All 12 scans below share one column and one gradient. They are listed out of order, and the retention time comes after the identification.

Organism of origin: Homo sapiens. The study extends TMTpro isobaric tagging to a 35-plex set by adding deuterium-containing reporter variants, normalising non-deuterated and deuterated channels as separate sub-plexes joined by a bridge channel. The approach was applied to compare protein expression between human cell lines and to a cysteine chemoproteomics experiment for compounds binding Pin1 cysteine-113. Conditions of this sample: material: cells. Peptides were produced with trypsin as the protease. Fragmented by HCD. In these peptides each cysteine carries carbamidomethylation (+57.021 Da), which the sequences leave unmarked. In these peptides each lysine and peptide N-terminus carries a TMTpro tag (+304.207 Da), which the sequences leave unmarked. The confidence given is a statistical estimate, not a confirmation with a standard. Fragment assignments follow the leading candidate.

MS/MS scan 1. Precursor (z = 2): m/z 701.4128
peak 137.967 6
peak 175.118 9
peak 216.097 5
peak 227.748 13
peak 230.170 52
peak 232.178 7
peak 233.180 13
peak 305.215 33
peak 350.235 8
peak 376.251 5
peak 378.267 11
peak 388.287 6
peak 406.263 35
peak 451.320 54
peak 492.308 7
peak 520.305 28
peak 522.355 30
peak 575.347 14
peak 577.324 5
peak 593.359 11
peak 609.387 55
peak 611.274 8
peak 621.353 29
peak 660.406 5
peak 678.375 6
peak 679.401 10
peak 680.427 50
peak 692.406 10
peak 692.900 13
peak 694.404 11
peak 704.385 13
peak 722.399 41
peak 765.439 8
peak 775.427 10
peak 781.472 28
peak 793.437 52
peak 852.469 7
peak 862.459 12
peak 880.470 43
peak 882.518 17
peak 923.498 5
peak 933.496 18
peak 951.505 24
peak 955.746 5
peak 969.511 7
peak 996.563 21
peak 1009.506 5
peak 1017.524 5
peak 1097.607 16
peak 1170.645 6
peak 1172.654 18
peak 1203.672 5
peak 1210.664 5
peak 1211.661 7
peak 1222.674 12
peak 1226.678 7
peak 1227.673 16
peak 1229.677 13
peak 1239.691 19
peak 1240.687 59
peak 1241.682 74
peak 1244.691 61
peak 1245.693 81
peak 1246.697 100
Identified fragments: 451.320 y1 +K | 522.355 y2 +A | 609.387 y3 +S | 680.427 y4 +A | 781.472 y5 +T | 882.518 y6 +T | 996.563 y7 +N | 406.263 b1 +T | 520.305 b2 +N | 621.353 b3 +T | 722.399 b4 +T | 793.437 b5 +A | 880.470 b6 +S | 951.505 b7 +A | 704.385 b4-H2O | 775.427 b5-H2O | 862.459 b6-H2O | 933.496 b7-H2O | 378.267 a1 | 492.308 a2 | 593.359 a3 | 694.404 a4 | 765.439 a5 | 852.469 a6 | 692.406 prec-H2O++ | 692.900 prec-NH3++ | 216.097 NT internal | 305.215 cleaved tag
Shortlist:
  TNTTASAK (0.99)
tR = 12.2 min

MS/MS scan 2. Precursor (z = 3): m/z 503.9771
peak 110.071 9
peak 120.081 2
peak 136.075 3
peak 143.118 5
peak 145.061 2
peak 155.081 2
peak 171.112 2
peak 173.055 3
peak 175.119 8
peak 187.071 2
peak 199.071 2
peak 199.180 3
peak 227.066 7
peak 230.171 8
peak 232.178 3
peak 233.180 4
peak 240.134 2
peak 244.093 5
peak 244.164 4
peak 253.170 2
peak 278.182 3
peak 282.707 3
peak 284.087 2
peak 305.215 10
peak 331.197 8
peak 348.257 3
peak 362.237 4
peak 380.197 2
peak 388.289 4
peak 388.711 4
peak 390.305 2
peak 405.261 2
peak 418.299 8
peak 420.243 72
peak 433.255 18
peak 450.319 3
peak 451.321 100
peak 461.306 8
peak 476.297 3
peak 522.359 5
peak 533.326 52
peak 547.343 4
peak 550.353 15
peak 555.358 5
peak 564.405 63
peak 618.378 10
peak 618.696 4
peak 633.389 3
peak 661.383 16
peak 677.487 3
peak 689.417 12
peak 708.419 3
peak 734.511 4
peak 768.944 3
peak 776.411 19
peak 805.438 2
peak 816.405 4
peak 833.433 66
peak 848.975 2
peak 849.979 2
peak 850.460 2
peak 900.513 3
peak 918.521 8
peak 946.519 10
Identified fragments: 451.321 y1 +K | 564.405 y2 +L | 282.707 y2++ | 677.487 y3 +L | 734.511 y4 +G | 420.243 b1 +D | 533.326 b2 +I | 661.383 b3 +Q | 776.411 b4 +D | 833.433 b5 +G | 946.519 b6 +L | 816.405 b5-NH3 | 633.389 a3 | 805.438 a5 | 918.521 a6 | 143.118 GL-CO internal | 145.061 DG-CO internal | 171.112 GL internal | 173.055 DG internal | 244.093 QD internal | 305.215 cleaved tag
Shortlist:
  DIQDGLLK (0.99)
tR = 52.2 min

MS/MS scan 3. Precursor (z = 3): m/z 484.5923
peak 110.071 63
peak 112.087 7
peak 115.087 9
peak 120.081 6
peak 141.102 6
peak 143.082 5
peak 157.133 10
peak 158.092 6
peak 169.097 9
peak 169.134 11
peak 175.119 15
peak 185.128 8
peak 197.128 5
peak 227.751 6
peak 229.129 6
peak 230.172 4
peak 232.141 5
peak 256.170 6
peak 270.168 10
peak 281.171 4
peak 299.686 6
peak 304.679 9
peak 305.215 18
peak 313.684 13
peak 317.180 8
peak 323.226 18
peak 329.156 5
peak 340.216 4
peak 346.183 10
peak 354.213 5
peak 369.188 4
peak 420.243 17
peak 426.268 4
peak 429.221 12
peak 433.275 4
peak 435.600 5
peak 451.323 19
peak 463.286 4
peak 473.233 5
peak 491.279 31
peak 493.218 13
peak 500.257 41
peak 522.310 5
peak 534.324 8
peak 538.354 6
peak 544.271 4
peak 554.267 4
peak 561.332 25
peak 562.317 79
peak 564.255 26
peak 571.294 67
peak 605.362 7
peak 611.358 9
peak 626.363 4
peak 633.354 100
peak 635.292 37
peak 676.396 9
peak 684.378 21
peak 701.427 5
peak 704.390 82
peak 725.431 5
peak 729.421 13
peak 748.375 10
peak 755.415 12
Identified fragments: 175.119 y1 +R | 232.141 y2 +G | 346.183 y3 +N | 493.218 y4 +M(ox) | 564.255 y5 +A | 635.292 y6 +A | 748.375 y7 +L | 420.243 b1 +D | 491.279 b2 +A | 562.317 b3 +A | 633.354 b4 +A | 704.390 b5 +A | 158.092 y1-NH3 | 329.156 y3-NH3 | 429.221 y4-CH4SO | 500.257 y5-CH4SO | 571.294 y6-CH4SO | 684.378 y7-CH4SO | 755.415 y8-CH4SO | 463.286 a2 | 534.324 a3 | 605.362 a4 | 676.396 a5 | 115.087 AA-CO internal | 143.082 AA internal | 157.133 AL-CO internal | 185.128 AL internal | 112.087 R-NH3 immonium | 305.215 cleaved tag
Shortlist:
  DAAAALAAM(ox)NGR (0.99)
tR = 20.9 min

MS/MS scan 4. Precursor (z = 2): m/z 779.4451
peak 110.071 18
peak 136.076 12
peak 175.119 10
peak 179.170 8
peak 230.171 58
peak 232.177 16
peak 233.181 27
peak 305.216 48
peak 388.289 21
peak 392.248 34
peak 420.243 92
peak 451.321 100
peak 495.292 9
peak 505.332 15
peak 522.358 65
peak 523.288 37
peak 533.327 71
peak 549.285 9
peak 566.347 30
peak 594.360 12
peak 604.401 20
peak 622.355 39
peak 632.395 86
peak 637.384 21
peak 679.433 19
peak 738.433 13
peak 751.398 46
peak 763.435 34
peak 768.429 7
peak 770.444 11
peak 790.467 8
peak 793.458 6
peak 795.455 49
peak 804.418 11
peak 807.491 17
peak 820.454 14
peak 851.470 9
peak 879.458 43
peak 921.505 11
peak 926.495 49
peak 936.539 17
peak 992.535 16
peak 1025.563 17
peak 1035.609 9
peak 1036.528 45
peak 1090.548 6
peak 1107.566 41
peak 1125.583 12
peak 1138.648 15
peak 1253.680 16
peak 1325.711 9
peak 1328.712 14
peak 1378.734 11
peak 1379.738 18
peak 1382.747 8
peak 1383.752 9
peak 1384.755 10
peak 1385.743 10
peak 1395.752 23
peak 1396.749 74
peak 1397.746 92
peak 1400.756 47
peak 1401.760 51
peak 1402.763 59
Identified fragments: 451.321 y1 +K | 522.358 y2 +A | 637.384 y3 +D | 738.433 y4 +T | 795.455 y5 +G | 926.495 y6 +M | 1025.563 y7 +V | 1138.648 y8 +L | 420.243 b1 +D | 533.327 b2 +L | 632.395 b3 +V | 763.435 b4 +M | 820.454 b5 +G | 921.505 b6 +T | 1036.528 b7 +D | 1107.566 b8 +A | 392.248 a1 | 505.332 a2 | 604.401 a3 | 770.444 prec-H2O++ | 305.216 cleaved tag
Shortlist:
  DLVMGTDAK (0.99)
tR = 40.7 min

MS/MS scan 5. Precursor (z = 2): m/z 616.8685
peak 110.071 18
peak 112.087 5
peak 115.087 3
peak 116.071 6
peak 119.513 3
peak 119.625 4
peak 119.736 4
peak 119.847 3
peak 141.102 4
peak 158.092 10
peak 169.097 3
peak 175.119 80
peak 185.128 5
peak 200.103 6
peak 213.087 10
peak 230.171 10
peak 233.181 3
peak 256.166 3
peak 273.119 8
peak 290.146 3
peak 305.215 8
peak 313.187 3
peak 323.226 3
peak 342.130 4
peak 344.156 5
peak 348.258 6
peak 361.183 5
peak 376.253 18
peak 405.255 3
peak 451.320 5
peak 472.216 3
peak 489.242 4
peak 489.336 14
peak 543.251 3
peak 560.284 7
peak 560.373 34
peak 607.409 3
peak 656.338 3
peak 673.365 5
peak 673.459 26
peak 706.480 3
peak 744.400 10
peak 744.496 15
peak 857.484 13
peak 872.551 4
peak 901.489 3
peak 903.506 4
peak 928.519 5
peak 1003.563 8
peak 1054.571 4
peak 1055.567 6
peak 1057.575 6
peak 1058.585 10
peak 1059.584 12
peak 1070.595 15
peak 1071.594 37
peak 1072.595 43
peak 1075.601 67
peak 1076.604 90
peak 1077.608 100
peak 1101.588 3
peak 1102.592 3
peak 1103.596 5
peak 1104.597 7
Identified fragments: 175.119 y1 +R | 290.146 y2 +D | 361.183 y3 +A | 489.242 y4 +Q | 560.284 y5 +A | 673.365 y6 +L | 744.400 y7 +A | 857.484 y8 +L | 376.253 b1 +A | 489.336 b2 +L | 560.373 b3 +A | 673.459 b4 +L | 744.496 b5 +A | 872.551 b6 +Q | 158.092 y1-NH3 | 273.119 y2-NH3 | 344.156 y3-NH3 | 472.216 y4-NH3 | 543.251 y5-NH3 | 656.338 y6-NH3 | 348.258 a1 | 256.166 ALA internal | 313.187 LAQ internal | 112.087 R-NH3 immonium | 305.215 cleaved tag
Shortlist:
  ALALAQADR (0.99)
tR = 28.9 min

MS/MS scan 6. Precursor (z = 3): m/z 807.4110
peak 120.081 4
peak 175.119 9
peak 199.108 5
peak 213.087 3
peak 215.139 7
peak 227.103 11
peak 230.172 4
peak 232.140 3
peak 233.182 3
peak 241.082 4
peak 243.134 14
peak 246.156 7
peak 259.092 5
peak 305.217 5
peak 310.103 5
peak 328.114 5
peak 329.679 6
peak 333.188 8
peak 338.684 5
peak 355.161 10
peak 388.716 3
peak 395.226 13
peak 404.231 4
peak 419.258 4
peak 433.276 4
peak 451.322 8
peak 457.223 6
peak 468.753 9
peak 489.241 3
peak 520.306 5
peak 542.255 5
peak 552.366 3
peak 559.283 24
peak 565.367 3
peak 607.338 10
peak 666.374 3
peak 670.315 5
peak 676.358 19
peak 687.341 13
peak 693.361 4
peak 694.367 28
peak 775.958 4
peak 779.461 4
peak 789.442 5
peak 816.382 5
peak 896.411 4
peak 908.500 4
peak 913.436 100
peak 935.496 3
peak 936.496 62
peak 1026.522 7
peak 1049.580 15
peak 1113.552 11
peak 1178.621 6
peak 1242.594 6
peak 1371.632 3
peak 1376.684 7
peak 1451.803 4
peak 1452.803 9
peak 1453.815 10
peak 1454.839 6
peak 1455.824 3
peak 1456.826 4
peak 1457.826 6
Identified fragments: 175.119 y1 +R | 232.140 y2 +G | 333.188 y3 +T | 559.283 y5 +PE | 687.341 y6 +Q | 816.382 y7 +E | 913.436 y8 +P | 457.223 y8++ | 1026.522 y9 +L | 1113.552 y10 +S | 1242.594 y11 +E | 1371.632 y12 +E | 419.258 b1 +N | 520.306 b2 +T | 607.338 b3 +S | 694.367 b4 +S | 936.496 b6 +LE | 1049.580 b7 +L | 1178.621 b8 +E | 542.255 y5-NH3 | 670.315 y6-NH3 | 896.411 y8-NH3 | 676.358 b4-H2O | 789.442 b5-H2O | 1376.684 b10-H2O | 666.374 a4 | 908.500 a6 | 199.108 PE-CO internal | 215.139 LE-CO internal | 227.103 PE internal | 241.082 EE-H2O internal | 243.134 LE internal | 259.092 EE internal | 355.161 PEQ internal | 305.217 cleaved tag
Shortlist:
  NTSSLELEESLPEQPETGR (0.99)
tR = 50.2 min

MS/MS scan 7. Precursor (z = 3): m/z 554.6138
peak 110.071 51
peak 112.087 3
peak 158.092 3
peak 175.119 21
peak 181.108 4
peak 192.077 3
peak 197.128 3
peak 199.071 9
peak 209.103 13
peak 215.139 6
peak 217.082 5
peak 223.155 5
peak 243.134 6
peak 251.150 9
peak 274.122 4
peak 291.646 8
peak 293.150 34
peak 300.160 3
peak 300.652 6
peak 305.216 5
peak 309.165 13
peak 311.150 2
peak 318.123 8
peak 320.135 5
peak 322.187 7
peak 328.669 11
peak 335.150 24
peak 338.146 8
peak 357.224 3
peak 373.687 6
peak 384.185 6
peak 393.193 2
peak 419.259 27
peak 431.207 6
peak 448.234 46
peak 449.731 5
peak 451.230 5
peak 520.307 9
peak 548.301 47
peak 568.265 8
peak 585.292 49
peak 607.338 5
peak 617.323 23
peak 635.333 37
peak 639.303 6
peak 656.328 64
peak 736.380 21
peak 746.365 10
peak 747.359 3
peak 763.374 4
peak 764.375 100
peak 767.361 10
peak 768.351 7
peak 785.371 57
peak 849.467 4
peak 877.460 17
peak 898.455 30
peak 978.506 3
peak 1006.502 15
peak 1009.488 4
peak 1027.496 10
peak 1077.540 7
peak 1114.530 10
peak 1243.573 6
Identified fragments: 175.119 y1 +R | 335.150 y2 +C | 448.234 y3 +L | 585.292 y4 +H | 293.150 y4++ | 656.328 y5 +A | 328.669 y5++ | 785.371 y6 +E | 393.193 y6++ | 898.455 y7 +L | 449.731 y7++ | 1027.496 y8 +E | 1114.530 y9 +S | 1243.573 y10 +E | 419.259 b1 +N | 548.301 b2 +E | 635.333 b3 +S | 764.375 b4 +E | 877.460 b5 +L | 1006.502 b6 +E | 1077.540 b7 +A | 158.092 y1-NH3 | 318.123 y2-NH3 | 431.207 y3-NH3 | 568.265 y4-NH3 | 639.303 y5-NH3 | 767.361 y6-H2O | 768.351 y6-NH3 | 384.185 y6-H2O++ | 1009.488 y8-H2O | 617.323 b3-H2O | 746.365 b4-H2O | 520.307 a2 | 607.338 a3 | 736.380 a4 | 849.467 a5 | 978.506 a6 | 181.108 AH-CO internal | 199.071 ES-H2O internal | 209.103 AH internal | 215.139 EL-CO internal | 217.082 ES internal | 223.155 HL-CO internal | 243.134 EL internal | 251.150 HL internal | 274.122 LC internal | 320.135 EAH-H2O internal | 322.187 AHL internal | 338.146 EAH internal | 451.230 LEAH internal | 110.071 H immonium | 112.087 R-NH3 immonium | 305.216 cleaved tag
Shortlist:
  NESELEAHLCR (0.99)
tR = 22.2 min

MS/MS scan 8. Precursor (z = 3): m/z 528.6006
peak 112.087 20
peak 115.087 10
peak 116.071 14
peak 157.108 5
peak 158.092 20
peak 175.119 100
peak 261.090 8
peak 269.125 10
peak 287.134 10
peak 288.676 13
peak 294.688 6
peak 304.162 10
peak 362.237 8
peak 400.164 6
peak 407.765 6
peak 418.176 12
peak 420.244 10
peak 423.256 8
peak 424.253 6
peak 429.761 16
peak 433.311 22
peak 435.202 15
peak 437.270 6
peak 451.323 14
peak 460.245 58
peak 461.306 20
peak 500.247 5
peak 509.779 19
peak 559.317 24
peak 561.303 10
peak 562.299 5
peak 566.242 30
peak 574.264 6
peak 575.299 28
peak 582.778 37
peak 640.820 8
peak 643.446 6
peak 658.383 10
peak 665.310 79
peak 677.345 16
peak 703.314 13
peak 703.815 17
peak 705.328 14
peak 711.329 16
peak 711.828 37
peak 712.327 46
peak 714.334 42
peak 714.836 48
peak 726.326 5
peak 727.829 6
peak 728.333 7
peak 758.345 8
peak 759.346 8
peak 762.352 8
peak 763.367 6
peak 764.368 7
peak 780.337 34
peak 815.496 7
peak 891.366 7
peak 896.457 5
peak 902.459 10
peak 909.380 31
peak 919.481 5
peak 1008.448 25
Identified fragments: 175.119 y1 +R | 304.162 y2 +E | 435.202 y3 +M | 566.242 y4 +M | 665.310 y5 +V | 780.337 y6 +D | 909.380 y7 +E | 1008.448 y8 +V | 582.778 y9++ +R | 420.244 b1 +D | 288.676 b2++ +R | 919.481 b5 +VED | 460.245 b5++ | 509.779 b6++ +V | 575.299 b7++ +M | 640.820 b8++ +M | 157.108 y1-H2O | 158.092 y1-NH3 | 287.134 y2-NH3 | 418.176 y3-NH3 | 891.366 y7-H2O | 574.264 y9-NH3++ | 559.317 b2-NH3 | 658.383 b3-NH3 | 902.459 b5-NH3 | 261.090 ME internal | 500.247 RVED internal | 112.087 R-NH3 immonium
Shortlist:
  DRVEDVMMER (0.99)
tR = 25.0 min

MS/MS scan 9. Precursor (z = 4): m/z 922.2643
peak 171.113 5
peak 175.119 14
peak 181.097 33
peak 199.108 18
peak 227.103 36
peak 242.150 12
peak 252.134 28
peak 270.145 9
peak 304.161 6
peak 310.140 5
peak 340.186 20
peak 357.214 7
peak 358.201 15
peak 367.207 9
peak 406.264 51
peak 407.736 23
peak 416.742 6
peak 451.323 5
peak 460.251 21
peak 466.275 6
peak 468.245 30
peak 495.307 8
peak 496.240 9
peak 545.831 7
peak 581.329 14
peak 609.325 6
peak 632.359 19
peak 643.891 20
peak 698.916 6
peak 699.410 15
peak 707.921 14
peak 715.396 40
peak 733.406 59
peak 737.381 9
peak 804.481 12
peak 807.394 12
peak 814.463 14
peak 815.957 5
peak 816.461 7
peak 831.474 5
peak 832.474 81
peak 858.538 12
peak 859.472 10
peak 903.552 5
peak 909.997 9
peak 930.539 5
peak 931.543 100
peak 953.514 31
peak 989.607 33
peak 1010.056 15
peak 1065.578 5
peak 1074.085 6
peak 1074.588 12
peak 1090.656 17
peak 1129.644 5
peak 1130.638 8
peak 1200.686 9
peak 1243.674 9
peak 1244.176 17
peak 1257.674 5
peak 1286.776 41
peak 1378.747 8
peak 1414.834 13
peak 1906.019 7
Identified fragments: 175.119 y1 +R | 460.251 y4 +PTS | 989.607 y6 +PK | 495.307 y6++ | 1090.656 y7 +T | 545.831 y7++ | 1286.776 y9 +PV | 643.891 y9++ | 1414.834 y10 +Q | 707.921 y10++ | 815.957 y12++ +TD | 859.472 y13++ +S | 909.997 y14++ +T | 1906.019 y15 +S | 953.514 y15++ | 1010.056 y16++ +I | 1074.085 y17++ +Q | 1243.674 y20++ +PEL | 406.264 b1 +T | 632.359 b3 +PE | 733.406 b4 +T | 832.474 b5 +V | 931.543 b6 +V | 1129.644 b8 +PT | 1200.686 b9 +A | 698.916 y10-H2O++ | 699.410 y10-NH3++ | 1065.578 y17-NH3++ | 715.396 b4-H2O | 814.463 b5-H2O | 804.481 a5 | 903.552 a6 | 171.113 PT-CO internal | 181.097 PT-H2O internal | 199.108 PT internal | 227.103 PE internal | 242.150 LQ internal | 252.134 PTA-H2O internal | 270.145 PTA internal | 340.186 PEL internal | 468.245 PELQ internal | 496.240 PTAPE internal | 581.329 PELQI internal | 609.325 PTAPEL internal | 816.461 y12++ isotope | 1074.588 y17++ isotope | 1244.176 y20++ isotope
Shortlist:
  TPETVVPTAPELQISTSTDQPVTPKPTSR (0.99)
tR = 66.7 min

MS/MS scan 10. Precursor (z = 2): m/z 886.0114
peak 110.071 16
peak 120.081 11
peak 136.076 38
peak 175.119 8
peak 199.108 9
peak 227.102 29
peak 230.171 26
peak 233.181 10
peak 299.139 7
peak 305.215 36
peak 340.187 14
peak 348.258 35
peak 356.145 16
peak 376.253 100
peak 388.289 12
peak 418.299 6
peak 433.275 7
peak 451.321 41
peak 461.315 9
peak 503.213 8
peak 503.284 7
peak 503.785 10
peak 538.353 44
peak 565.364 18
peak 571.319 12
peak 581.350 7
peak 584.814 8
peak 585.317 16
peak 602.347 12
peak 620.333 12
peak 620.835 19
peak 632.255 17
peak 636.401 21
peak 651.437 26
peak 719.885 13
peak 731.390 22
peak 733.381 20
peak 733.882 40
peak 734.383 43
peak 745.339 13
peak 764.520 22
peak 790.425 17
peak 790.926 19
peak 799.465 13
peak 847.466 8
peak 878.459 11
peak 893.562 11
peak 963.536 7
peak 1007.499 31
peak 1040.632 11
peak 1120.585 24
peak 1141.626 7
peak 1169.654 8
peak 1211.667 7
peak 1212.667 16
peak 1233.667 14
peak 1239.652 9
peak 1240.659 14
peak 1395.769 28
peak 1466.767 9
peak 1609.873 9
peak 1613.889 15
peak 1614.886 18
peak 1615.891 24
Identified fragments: 451.321 y1 +K | 538.353 y2 +S | 651.437 y3 +L | 764.520 y4 +L | 893.562 y5 +E | 1040.632 y6 +F | 1395.769 y9 +PEE | 376.253 b1 +A | 602.347 b3 +PE | 731.390 b4 +E | 878.459 b5 +F | 1007.499 b6 +E | 1120.585 b7 +L | 1233.667 b8 +L | 348.258 a1 | 356.145 PEE internal | 503.213 PEEF internal | 503.284 FELL internal | 632.255 PEEFE internal | 745.339 PEEFEL internal | 120.081 F immonium | 305.215 cleaved tag
Shortlist:
  APEEFELLSK (0.99)
tR = 70.0 min

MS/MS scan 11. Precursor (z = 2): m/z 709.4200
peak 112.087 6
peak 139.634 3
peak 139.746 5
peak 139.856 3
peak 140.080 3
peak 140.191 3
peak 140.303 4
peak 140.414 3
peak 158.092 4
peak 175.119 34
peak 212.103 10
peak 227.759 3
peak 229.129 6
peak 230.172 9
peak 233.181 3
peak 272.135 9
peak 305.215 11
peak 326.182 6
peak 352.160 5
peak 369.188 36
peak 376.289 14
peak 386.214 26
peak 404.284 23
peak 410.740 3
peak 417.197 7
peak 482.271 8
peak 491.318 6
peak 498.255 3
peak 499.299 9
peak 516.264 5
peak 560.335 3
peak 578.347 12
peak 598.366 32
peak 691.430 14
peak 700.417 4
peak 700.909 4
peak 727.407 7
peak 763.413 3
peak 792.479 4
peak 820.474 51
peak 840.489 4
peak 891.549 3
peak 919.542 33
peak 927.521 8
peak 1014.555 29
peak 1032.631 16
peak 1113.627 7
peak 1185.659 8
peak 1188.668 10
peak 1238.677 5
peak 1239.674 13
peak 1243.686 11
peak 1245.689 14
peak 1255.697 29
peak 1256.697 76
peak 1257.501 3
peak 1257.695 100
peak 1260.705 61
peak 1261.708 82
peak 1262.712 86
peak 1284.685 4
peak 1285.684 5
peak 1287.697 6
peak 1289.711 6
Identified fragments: 175.119 y1 +R | 386.214 y3 +PN | 499.299 y4 +L | 598.366 y5 +V | 727.407 y6 +E | 840.489 y7 +L | 927.521 y8 +S | 1014.555 y9 +S | 404.284 b1 +V | 491.318 b2 +S | 578.347 b3 +S | 691.430 b4 +L | 820.474 b5 +E | 919.542 b6 +V | 1032.631 b7 +L | 158.092 y1-NH3 | 272.135 y2-NH3 | 369.188 y3-NH3 | 482.271 y4-NH3 | 560.335 b3-H2O | 376.289 a1 | 792.479 a5 | 891.549 a6 | 700.417 prec-H2O++ | 700.909 prec-NH3++ | 417.197 SSLE internal | 112.087 R-NH3 immonium | 305.215 cleaved tag
Shortlist:
  VSSLEVLPNR (0.99)
tR = 50.4 min

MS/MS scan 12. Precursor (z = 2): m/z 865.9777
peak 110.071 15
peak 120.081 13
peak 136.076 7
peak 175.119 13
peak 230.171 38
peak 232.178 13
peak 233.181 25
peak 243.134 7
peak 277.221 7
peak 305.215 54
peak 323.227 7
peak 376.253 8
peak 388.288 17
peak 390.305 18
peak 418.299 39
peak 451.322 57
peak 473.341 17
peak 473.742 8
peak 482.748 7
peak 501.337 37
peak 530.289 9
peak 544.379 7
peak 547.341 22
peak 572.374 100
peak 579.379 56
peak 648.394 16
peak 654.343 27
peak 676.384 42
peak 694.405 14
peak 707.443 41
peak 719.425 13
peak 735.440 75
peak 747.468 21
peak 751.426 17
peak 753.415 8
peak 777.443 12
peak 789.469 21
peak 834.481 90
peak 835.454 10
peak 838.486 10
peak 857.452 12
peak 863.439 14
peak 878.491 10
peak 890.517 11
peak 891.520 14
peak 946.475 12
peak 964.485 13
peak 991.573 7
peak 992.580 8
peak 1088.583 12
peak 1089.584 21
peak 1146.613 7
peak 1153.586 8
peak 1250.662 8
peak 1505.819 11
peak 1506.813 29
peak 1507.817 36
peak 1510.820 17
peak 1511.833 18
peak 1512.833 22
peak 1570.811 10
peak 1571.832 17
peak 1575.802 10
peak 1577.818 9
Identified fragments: 451.322 y1 +K | 579.379 y3 +GA | 694.405 y4 +D | 418.299 b1 +L | 547.341 b2 +E | 676.384 b3 +E | 789.469 b4 +L | 890.517 b5 +T | 777.443 y5-CH4SO | 878.491 y6-CH4SO | 991.573 y7-CH4SO | 1088.583 b7-CH4SO | 390.305 a1 | 648.394 a3 | 305.215 cleaved tag | 992.580 y7-CH4SO isotope
Shortlist:
  LEELTM(ox)DGAK (0.99)
tR = 49.3 min